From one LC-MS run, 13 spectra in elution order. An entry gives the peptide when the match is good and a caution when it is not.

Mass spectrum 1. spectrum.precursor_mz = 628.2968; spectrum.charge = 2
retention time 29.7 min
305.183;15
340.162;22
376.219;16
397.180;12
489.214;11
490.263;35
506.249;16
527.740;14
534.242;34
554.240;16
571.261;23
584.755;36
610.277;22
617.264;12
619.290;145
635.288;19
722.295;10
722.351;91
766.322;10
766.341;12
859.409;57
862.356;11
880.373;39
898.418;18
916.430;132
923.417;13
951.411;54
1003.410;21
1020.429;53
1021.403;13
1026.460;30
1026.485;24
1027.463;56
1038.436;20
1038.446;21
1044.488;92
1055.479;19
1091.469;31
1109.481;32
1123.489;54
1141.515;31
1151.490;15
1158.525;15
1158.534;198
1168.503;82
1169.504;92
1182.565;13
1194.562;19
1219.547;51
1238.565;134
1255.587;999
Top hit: PNQGHTMNASAK
Conf.: very high
Could also be: n/a
Peak annotations:
m/z 1255.587: parent
m/z 1158.534: y11
m/z 619.290: parent-H2O^2
m/z 916.430: y9
m/z 1044.488: y10
m/z 722.351: y7
m/z 859.409: y8
m/z 1027.463: y10-NH3
m/z 951.411: b9
m/z 1020.429: b10-H2O
m/z 880.373: b8
m/z 490.263: y5
m/z 534.242: b5
m/z 1109.481: b11
m/z 1091.469: b11-H2O
m/z 1141.515: y11-NH3
m/z 1026.485: y10-H2O
m/z 571.261: y11-NH3^2
m/z 340.162: b3
m/z 1038.446: b10
m/z 635.288: b6
m/z 898.418: y9-H2O
m/z 376.219: y4
m/z 506.249: a5
m/z 305.183: y3
m/z 923.417: a9
m/z 397.180: b4
m/z 862.356: b8-H2O

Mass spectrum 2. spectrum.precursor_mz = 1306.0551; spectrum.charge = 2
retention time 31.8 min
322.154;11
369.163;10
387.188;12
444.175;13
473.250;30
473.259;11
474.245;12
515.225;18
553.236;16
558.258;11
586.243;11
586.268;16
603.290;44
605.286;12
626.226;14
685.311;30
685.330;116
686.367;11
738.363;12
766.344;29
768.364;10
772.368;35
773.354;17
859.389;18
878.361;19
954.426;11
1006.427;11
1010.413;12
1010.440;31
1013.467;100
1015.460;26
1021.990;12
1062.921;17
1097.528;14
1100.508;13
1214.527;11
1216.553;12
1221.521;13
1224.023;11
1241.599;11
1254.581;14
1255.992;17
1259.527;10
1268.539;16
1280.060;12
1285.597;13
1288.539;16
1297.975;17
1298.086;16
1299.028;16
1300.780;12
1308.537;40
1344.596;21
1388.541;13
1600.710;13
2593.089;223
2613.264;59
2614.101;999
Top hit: GNNVFAYEDSGNQNSPGSSPDGGPSR isolated at M+1
Conf.: moderate
Could also be: n/a
Peak annotations:
m/z 685.330: y7
m/z 1013.467: y11
m/z 603.290: b6
m/z 772.368: y8
m/z 473.250: y5
m/z 766.344: b7
m/z 878.361: b8-NH3
m/z 515.225: b5-NH3
m/z 859.389: y9
m/z 586.268: b6-NH3
m/z 1268.539: b12
m/z 1600.710: y17
m/z 1100.508: y12
m/z 1010.413: b9
m/z 738.363: a7
m/z 1214.527: y13

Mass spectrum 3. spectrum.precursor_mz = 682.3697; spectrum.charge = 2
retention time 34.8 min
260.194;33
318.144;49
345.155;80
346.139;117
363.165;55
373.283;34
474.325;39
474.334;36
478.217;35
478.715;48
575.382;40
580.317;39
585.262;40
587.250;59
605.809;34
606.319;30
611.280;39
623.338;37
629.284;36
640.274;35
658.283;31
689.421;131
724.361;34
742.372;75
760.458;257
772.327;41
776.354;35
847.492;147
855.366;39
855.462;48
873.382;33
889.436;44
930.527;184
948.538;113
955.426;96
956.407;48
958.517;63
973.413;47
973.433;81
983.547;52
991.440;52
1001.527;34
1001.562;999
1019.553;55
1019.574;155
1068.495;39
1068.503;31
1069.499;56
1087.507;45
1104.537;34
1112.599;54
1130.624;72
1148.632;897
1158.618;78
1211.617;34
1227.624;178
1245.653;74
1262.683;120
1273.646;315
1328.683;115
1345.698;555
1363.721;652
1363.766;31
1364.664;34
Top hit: TNFAT[-18.0106]SANTTLLK
Conf.: high
Could also be: n/a
Peak annotations:
m/z 1001.562: y10
m/z 1148.632: y11
m/z 1363.721: parent
m/z 760.458: y7
m/z 930.527: y9
m/z 847.492: y8
m/z 689.421: y6
m/z 1262.683: y12
m/z 346.139: b3-NH3
m/z 973.433: b10-H2O
m/z 345.155: b3-H2O
m/z 1245.653: y12-NH3
m/z 1130.624: y11-H2O
m/z 587.250: b6-NH3
m/z 363.165: b3
m/z 983.547: y10-H2O
m/z 991.440: b10
m/z 1087.507: b11-NH3
m/z 772.327: b8-NH3
m/z 575.382: y5
m/z 474.325: y4
m/z 623.338: y12-NH3^2
m/z 1104.537: b11
m/z 373.283: y3
m/z 873.382: b9-NH3
m/z 260.194: y2
m/z 658.283: b7-NH3

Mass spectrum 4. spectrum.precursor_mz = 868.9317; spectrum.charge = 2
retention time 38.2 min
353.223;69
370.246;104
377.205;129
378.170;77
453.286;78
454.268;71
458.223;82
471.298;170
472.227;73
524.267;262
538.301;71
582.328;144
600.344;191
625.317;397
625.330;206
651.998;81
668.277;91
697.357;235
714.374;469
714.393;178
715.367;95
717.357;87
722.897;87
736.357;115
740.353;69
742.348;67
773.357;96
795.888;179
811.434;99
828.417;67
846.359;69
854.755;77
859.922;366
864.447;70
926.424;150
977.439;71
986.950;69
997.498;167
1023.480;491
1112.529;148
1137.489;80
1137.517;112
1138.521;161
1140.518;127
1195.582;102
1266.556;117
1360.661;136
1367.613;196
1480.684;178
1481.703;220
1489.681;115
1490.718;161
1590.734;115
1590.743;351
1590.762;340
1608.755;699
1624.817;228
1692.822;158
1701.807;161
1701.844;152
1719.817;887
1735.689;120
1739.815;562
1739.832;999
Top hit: KQLTENPWDTFETK
Conf.: very high
Could also be: n/a
Peak annotations:
m/z 1608.755: y13
m/z 1023.480: y8
m/z 714.374: b6
m/z 625.317: y5
m/z 859.922: parent-H2O^2
m/z 1590.743: b13
m/z 524.267: y4
m/z 697.357: b6-NH3
m/z 1367.613: y11
m/z 600.344: b5
m/z 795.888: b13^2
m/z 1480.684: y12
m/z 471.298: b4
m/z 997.498: b8
m/z 926.424: y7
m/z 1112.529: b9
m/z 582.328: b5-H2O
m/z 1360.661: b11
m/z 377.205: y3
m/z 1266.556: y10
m/z 1489.681: b12
m/z 736.357: b12-H2O^2
m/z 1137.517: y9
m/z 370.246: b3
m/z 1195.582: b10-H2O
m/z 811.434: b7
m/z 458.223: LTEN internal
m/z 453.286: b4-H2O
m/z 454.268: b4-NH3
m/z 353.223: b3-NH3
m/z 740.353: y6

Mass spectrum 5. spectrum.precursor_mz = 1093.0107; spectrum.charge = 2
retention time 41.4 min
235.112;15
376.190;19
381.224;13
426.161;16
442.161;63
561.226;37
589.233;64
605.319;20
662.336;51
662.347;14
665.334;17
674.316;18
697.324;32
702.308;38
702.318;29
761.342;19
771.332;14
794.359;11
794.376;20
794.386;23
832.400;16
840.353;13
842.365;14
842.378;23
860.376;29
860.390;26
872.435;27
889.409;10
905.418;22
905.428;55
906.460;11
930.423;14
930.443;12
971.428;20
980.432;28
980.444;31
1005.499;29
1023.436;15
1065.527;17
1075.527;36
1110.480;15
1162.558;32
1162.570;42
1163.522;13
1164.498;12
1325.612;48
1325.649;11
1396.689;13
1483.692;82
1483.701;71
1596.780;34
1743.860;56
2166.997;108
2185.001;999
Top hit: YYDFLSAYSAVNQ[+0.9840]GHSHPK
Conf.: moderate
Could also be: YYDFLSAYSAVN[+0.9840]QGHSHPK, very low
The doubt is over which residue is modified.
Peak annotations, assuming the first:
m/z 2185.001: parent
m/z 1483.692: y14
m/z 589.233: b4
m/z 442.161: b3
m/z 1743.860: y16
m/z 662.336: y6
m/z 1325.612: y12
m/z 1075.527: y10
m/z 1596.780: y15
m/z 1162.558: y11
m/z 860.376: b7
m/z 702.318: b5
m/z 872.435: y16^2
m/z 842.378: b7-H2O
m/z 905.418: y8
m/z 605.319: y5
m/z 971.428: b17^2
m/z 376.190: DFL internal
m/z 674.316: a5
m/z 1023.436: b8
m/z 1110.480: b9
m/z 771.332: b6-H2O
m/z 381.224: y3
m/z 1163.522: b10-H2O

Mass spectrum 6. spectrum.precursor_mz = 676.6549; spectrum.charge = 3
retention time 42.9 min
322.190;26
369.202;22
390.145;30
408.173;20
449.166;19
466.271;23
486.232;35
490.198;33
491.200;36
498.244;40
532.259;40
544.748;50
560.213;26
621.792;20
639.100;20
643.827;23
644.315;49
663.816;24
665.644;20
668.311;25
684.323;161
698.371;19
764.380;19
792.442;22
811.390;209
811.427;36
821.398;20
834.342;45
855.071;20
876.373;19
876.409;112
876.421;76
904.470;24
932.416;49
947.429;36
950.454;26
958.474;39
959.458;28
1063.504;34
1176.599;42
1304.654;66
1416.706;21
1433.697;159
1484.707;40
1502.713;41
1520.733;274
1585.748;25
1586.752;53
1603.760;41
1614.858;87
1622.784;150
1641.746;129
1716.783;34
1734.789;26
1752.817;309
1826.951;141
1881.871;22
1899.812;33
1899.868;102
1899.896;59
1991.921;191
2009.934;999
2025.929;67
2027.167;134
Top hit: QFMTSEQLLEHWQ[+0.9840]GHR
Conf.: very high
Could also be: n/a
Peak annotations:
m/z 1752.817: y14
m/z 1520.733: y12
m/z 811.390: y13^2
m/z 684.323: y5
m/z 1433.697: y11
m/z 1641.746: b13-H2O
m/z 1899.868: y15
m/z 1304.654: y10
m/z 644.315: y10-NH3^2
m/z 932.416: y7-H2O
m/z 834.342: b7-H2O
m/z 1176.599: y9
m/z 1502.713: y12-H2O
m/z 1603.760: y13-H2O
m/z 498.244: y4
m/z 532.259: y8^2
m/z 947.429: b8-H2O
m/z 491.200: b4-NH3
m/z 1716.783: b14
m/z 1063.504: y8
m/z 390.145: b3-NH3
m/z 950.454: y15^2
m/z 1734.789: y14-H2O
m/z 663.816: b11-H2O^2
m/z 643.827: y10-H2O^2
m/z 369.202: y3
m/z 1881.871: y15-H2O

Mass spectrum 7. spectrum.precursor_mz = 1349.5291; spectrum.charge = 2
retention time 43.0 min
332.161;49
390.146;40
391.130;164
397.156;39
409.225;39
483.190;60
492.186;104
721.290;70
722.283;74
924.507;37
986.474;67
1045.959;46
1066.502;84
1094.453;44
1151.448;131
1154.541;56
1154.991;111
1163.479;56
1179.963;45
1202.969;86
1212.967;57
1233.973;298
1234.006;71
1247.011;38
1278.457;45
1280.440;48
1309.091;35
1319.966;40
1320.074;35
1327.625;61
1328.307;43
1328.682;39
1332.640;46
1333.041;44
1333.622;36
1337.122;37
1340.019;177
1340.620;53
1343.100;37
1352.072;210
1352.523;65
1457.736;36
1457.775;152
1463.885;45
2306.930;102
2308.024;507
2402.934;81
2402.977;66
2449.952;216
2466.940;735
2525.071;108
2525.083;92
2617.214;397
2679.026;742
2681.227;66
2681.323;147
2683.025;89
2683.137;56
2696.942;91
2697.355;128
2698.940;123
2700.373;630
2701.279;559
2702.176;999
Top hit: MYTSTDGGTTFAWHC[+57.0215]METQTC[+57.0215]PD isolated at M+1
Conf.: low
Could also be: n/a
Peak annotations:
m/z 2466.940: b21
m/z 1233.973: b21^2
m/z 2449.952: b21-NH3
m/z 1340.019: parent-H2O^2
m/z 391.130: y3
m/z 1151.448: y20^2
m/z 2306.930: b20
m/z 2402.934: y21
m/z 721.290: y6
m/z 483.190: b4
m/z 1278.457: y10
m/z 1094.453: b19-H2O^2
m/z 390.146: QTC[+57.0215] internal

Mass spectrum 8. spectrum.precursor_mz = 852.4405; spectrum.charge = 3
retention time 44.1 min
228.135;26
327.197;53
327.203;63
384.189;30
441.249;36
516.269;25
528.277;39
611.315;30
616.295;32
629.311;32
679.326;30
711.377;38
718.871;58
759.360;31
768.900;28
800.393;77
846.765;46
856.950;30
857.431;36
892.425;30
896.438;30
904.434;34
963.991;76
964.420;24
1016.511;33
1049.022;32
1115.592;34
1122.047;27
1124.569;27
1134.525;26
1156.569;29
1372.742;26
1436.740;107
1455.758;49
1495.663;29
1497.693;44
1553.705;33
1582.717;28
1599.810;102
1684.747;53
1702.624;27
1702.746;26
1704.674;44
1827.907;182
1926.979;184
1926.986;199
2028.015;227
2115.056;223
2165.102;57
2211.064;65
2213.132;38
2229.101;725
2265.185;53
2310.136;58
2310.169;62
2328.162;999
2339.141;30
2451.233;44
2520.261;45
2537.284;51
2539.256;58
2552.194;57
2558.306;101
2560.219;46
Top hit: NIVNSTVDIYPSQ[+0.9840]VKDVM[+15.9949]TISSK
Conf.: high
Could also be: n/a
Peak annotations:
m/z 2328.162: y21
m/z 2229.101: y20
m/z 2028.015: y18
m/z 2115.056: y19
m/z 1926.979: y17
m/z 1827.907: y16
m/z 1436.740: y13
m/z 1599.810: y14
m/z 800.393: y14^2
m/z 963.991: y17^2
m/z 2211.064: y20-H2O
m/z 327.203: b3
m/z 2310.169: y21-H2O
m/z 718.871: y13^2
m/z 2165.102: y20-CH4SO
m/z 846.765: parent-NH3^3
m/z 528.277: b5
m/z 711.377: b7-NH3
m/z 441.249: b4
m/z 1049.022: y19-H2O^2
m/z 896.438: y8
m/z 856.950: y15^2
m/z 611.315: b6-H2O
m/z 228.135: b2
m/z 1372.742: y13-CH4SO

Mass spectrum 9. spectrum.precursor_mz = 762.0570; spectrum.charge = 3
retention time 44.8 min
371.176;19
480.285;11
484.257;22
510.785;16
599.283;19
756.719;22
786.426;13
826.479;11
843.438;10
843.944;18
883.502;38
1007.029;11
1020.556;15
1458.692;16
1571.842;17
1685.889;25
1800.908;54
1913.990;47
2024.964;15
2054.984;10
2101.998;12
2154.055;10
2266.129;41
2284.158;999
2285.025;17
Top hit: C[+39.9949]KVIDNGFAIYHGPINQNLK
Conf.: low
Could also be: n/a
Peak annotations:
m/z 2284.158: parent
m/z 1800.908: y16
m/z 1913.990: y17
m/z 883.502: y8
m/z 1685.889: y15
m/z 484.257: b4
m/z 599.283: b5
m/z 371.176: b3
m/z 843.944: y15^2+i
m/z 1571.842: y14
m/z 510.785: y9^2
m/z 1458.692: b13
m/z 1020.556: y9
m/z 2024.964: b18
m/z 786.426: y14^2
m/z 826.479: y7
m/z 1007.029: y18^2
m/z 843.438: y15^2

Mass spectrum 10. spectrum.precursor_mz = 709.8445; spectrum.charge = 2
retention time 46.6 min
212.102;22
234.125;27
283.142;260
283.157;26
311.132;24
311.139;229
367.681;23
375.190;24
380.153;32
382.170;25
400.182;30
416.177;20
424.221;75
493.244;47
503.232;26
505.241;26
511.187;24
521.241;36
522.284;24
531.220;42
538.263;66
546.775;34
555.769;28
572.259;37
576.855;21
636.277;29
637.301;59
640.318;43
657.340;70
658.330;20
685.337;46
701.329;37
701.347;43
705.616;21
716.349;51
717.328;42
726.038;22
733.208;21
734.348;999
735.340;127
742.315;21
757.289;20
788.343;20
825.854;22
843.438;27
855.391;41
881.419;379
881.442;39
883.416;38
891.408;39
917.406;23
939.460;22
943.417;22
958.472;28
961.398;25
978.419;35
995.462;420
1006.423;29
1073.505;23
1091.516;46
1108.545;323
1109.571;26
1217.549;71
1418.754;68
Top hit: FYINFPSNTMGK
Conf.: high
Could also be: n/a
Peak annotations:
m/z 734.348: y7
m/z 995.462: y9
m/z 881.419: y8
m/z 1108.545: y10
m/z 283.142: a2
m/z 311.139: b2
m/z 424.221: b3
m/z 657.340: a5
m/z 538.263: b4
m/z 637.301: y6
m/z 716.349: y7-H2O
m/z 1091.516: y10-NH3
m/z 685.337: b5
m/z 531.220: PSNTM internal
m/z 717.328: y7-NH3
m/z 701.329: parent-NH3^2
m/z 521.241: b4-NH3
m/z 978.419: y9-NH3
m/z 400.182: PSNT internal
m/z 367.681: y7^2

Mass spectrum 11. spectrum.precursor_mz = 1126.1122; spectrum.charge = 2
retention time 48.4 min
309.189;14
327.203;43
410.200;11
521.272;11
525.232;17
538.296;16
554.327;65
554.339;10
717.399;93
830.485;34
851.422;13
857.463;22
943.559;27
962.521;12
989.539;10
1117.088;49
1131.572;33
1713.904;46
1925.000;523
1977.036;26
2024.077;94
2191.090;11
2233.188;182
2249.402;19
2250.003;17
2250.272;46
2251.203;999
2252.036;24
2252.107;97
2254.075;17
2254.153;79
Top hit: QVVPNPTN[+0.9840]QTDILIYPNPVK
Conf.: moderate
Could also be: QVVPNPTNQ[+0.9840]TDILIYPNPVK, very low
The doubt is over which residue is modified.
Peak annotations, assuming the first:
m/z 2251.203: parent
m/z 1925.000: y17
m/z 2024.077: y18
m/z 717.399: y6
m/z 554.327: y5
m/z 1117.088: parent-H2O^2
m/z 1713.904: y15
m/z 327.203: b3
m/z 830.485: y7
m/z 943.559: y8
m/z 857.463: y15^2
m/z 525.232: PNPTN[+0.9840] internal
m/z 538.296: b5
m/z 309.189: b3-H2O
m/z 851.422: b8
m/z 521.272: b5-NH3

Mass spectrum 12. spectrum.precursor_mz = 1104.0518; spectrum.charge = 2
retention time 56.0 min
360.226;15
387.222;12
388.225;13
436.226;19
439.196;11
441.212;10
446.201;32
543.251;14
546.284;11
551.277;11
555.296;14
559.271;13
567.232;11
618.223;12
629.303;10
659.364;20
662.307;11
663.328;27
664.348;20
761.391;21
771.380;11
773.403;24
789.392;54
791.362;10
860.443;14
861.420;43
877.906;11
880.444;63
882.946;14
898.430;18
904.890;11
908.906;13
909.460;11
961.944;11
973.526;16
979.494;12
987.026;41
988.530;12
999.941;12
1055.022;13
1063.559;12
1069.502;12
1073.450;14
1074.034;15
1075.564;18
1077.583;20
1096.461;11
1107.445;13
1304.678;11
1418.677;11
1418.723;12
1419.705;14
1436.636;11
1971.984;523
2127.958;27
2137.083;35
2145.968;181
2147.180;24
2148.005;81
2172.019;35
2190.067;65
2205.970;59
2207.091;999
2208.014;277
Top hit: AYPNPFVDEVTISDIAN[+0.9840]VNK
Conf.: low
Could also be: AYPNPFVDEVTISDIANVN[+0.9840]K, very low
The doubt is over which residue is modified.
Peak annotations, assuming the first:
m/z 789.392: b7
m/z 861.420: y8
m/z 446.201: b4
m/z 761.391: a7
m/z 659.364: y6
m/z 1075.564: y10
m/z 360.226: y3
m/z 543.251: b5
m/z 1418.723: y13
m/z 771.380: b7-H2O
m/z 546.284: y5

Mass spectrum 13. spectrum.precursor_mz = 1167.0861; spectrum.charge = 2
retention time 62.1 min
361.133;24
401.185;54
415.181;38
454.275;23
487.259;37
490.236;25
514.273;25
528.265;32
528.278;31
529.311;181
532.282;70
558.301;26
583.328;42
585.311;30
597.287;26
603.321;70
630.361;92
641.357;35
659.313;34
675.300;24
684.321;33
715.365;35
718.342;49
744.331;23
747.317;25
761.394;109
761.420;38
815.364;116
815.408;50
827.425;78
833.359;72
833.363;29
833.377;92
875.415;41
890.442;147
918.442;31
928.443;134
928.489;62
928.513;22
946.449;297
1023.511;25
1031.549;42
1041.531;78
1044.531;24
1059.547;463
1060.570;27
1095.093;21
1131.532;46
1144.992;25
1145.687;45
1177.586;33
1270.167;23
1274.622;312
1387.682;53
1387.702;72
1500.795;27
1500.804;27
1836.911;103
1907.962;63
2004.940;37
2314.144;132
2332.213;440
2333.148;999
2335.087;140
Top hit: MSSILAN[+0.9840]DLIPTWEMTPSVAR
Conf.: very high
Could also be: n/a
Peak annotations:
m/z 2333.148: parent
m/z 1059.547: b10
m/z 1274.622: y11
m/z 946.449: b9
m/z 529.311: y5
m/z 890.442: y8
m/z 928.443: b9-H2O
m/z 815.364: b8-H2O
m/z 761.394: y7
m/z 833.377: b8
m/z 630.361: y6
m/z 1041.531: b10-H2O
m/z 1387.702: y12
m/z 532.282: b5
m/z 603.321: b6
m/z 401.185: b4-H2O
m/z 718.342: b7
m/z 1031.549: a10
m/z 415.181: LAN[+0.9840]D internal
m/z 1177.586: y10
m/z 585.311: b6-H2O
m/z 1500.795: y13
m/z 514.273: b5-H2O

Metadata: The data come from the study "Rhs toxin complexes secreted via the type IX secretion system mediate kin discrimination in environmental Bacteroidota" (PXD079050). The sample originates from Chryseobacterium nematophagum. Experimental condition: material: culture supernatant (secreted proteins); genotype: wild type; time: overnight culture; extract: TCA precipitation. Protease: trypsin. The peptides were measured on timsTOF HT.